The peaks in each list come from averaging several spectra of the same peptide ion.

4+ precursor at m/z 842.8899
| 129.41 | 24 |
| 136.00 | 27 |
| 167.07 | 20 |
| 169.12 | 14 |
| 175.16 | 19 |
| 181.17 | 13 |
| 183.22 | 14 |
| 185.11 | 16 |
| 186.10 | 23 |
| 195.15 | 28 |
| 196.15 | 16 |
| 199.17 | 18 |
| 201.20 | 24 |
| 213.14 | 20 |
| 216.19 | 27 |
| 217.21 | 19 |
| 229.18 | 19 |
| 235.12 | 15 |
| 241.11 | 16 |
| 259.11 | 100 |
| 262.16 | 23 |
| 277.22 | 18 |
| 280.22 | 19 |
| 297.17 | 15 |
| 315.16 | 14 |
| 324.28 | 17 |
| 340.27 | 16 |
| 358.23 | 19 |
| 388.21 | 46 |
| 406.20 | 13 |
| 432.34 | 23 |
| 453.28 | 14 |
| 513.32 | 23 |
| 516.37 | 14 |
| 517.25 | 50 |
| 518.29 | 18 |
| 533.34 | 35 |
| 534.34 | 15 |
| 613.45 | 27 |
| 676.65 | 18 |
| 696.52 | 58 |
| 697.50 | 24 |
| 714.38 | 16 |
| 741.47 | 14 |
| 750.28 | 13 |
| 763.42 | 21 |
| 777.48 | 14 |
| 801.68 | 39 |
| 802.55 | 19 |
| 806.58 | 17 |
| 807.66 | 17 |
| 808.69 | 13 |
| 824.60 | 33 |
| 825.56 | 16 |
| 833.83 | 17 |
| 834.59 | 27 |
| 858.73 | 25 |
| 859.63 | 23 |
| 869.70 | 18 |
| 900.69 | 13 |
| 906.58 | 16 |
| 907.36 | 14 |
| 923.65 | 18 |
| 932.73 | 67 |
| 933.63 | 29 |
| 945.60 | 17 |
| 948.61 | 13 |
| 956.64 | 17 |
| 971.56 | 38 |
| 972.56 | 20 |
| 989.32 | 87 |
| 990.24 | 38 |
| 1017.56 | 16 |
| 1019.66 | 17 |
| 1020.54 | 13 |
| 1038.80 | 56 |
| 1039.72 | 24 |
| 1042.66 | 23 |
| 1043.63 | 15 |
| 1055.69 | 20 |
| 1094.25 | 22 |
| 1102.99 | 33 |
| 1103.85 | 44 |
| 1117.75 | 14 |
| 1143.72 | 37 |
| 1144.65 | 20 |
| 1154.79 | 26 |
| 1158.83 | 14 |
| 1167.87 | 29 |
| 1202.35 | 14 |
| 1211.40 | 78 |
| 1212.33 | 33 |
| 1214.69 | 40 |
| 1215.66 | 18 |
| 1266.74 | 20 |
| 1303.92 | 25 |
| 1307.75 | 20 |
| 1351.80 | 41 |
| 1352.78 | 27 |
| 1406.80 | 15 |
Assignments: 175.16 -> y1 +R, 432.34 -> y4 +SLG, 533.34 -> y5 +T, 696.52 -> y6 +Y, 824.60 -> y7 +Q, 971.56 -> y8 +F, 1042.66 -> y9 +A, 1143.72 -> y10 +T, 1214.69 -> y11 +A, 1351.80 -> y12 +H, 676.65 -> y12^2+, 801.68 -> y14^2+ +HL, 932.73 -> y16^2+ +FD, 989.32 -> y17^2+ +I, 1038.80 -> y18^2+ +V, 1102.99 -> y19^2+ +E, 1167.87 -> y20^2+ +E, 1211.40 -> y21^2+ +S, 1303.92 -> y23^2+ +GQ, 277.22 -> b2 +EM(ox), 406.20 -> b3 +E, 763.42 -> b6 +EVE, 948.61 -> b8 +GQ, 516.37 -> y5-NH3, 388.21 -> b3-H2O, 517.25 -> b4-H2O, 518.29 -> b4-H2O M+1, 534.34 -> y5 M+1, 697.50 -> y6 M+1, 825.56 -> y7 M+1, 972.56 -> y8 M+1, 1043.63 -> y9 M+1, 1144.65 -> y10 M+1, 1215.66 -> y11 M+1, 1352.78 -> y12 M+1
Assignment: EM(ox)EEVEGQSEEVIFDHLHATAFQYTSLGR
ID confidence: 0.99
Other candidates: -
Modifications: oxidation on M2
Elemental formula: C146H218N38O52S
Matched intensity: 46%

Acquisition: Species sampled: Zea mays. Fragmentation used: HCD. Low-resolution MS/MS; allow 0.5 m/z on fragment masses.